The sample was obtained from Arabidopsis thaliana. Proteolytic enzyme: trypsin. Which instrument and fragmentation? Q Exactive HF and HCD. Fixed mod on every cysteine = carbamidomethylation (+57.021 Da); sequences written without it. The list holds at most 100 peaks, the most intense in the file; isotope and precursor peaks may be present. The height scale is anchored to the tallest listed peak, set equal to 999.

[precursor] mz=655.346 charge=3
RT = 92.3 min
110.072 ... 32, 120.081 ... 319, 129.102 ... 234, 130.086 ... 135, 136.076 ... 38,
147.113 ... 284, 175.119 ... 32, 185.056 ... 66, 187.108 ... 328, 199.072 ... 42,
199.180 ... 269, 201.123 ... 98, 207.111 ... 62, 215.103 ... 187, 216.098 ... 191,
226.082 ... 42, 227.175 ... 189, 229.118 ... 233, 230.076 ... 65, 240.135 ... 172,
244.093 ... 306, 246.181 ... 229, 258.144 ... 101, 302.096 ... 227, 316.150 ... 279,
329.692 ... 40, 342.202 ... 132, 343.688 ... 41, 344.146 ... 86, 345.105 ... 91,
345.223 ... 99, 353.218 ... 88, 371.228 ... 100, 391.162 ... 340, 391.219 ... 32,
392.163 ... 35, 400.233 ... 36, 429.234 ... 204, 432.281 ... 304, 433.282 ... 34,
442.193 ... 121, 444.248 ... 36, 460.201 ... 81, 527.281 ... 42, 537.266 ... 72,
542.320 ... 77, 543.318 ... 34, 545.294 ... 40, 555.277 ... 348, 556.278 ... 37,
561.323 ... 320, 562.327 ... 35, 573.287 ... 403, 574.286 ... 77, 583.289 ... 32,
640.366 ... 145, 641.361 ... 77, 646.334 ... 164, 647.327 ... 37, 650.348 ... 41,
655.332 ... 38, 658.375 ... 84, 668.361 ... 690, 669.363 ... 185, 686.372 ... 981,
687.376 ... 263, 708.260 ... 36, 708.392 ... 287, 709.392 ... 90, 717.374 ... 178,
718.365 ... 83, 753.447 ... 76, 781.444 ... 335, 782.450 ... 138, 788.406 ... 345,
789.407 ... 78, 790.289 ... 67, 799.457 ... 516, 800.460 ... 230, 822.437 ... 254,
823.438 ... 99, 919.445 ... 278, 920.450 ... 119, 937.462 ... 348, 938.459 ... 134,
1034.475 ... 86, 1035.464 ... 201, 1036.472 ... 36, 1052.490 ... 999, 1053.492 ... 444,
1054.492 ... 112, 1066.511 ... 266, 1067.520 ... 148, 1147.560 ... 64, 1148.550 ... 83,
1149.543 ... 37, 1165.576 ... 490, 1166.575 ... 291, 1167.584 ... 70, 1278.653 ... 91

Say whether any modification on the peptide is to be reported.
No, none to report.

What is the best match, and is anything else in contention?
* EKSDIIILDDNFESVVK [0.99]

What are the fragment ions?
* 147.113 = y1+
* 246.181 = y2+
* 432.281 = y4+
* 561.323 = y5+
* 708.392 = y6+
* 822.437 = y7+
* 937.462 = y8+
* 1052.490 = y9+
* 1165.576 = y10+
* 583.289 = y10++
* 1278.653 = y11+
* 258.144 = b2+
* 460.201 = b4+
* 573.287 = b5+
* 686.372 = b6+
* 343.688 = b6++
* 799.457 = b7+
* 400.233 = b7++
* 129.102 = y1-H2O+
* 130.086 = y1-NH3+
* 919.445 = y8-H2O+
* 1034.475 = y9-H2O+
* 1035.464 = y9-NH3+
* 1147.560 = y10-H2O+
* 1148.550 = y10-NH3+
* 240.135 = b2-H2O+
* 442.193 = b4-H2O+
* 555.277 = b5-H2O+
* 668.361 = b6-H2O+
* 781.444 = b7-H2O+
* 545.294 = a5+
* 658.375 = a6+
* 187.108 = int. SV
* 199.180 = int. II-CO
* 201.123 = int. DI-CO
* 227.175 = int. II
* 229.118 = int. DI
* 230.076 = int. DN
* 316.150 = int. SDI
* 342.202 = int. DII
* 344.146 = int. LDD
* 345.105 = int. DDN
* 391.162 = int. NFE
* 429.234 = int. SDII
* 444.248 = int. KSDI
* 120.081 = imm(F)
* 392.163 = int. NFE isotope
* 433.282 = y4+ isotope
* 556.278 = b5-H2O+ isotope
* 562.327 = y5+ isotope
* 574.286 = b5+ isotope
* 669.363 = b6-H2O+ isotope
* 687.376 = b6+ isotope
* 709.392 = y6+ isotope
* 782.450 = b7-H2O+ isotope
* 800.460 = b7+ isotope
* 823.438 = y7+ isotope
* 920.450 = y8-H2O+ isotope
* 938.459 = y8+ isotope
* 1036.472 = y9-NH3+ isotope
* 1053.492 = y9+ isotope
* 1054.492 = y9+ 2nd isotope
* 1166.575 = y10+ isotope
* 1167.584 = y10+ 2nd isotope

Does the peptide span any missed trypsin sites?
After K2; 1 in total.

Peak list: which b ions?
b2, b4, b5, b6 and b7.

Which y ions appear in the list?
y1, y2, y4, y5, y6, y7, y8, y9, y10 and y11.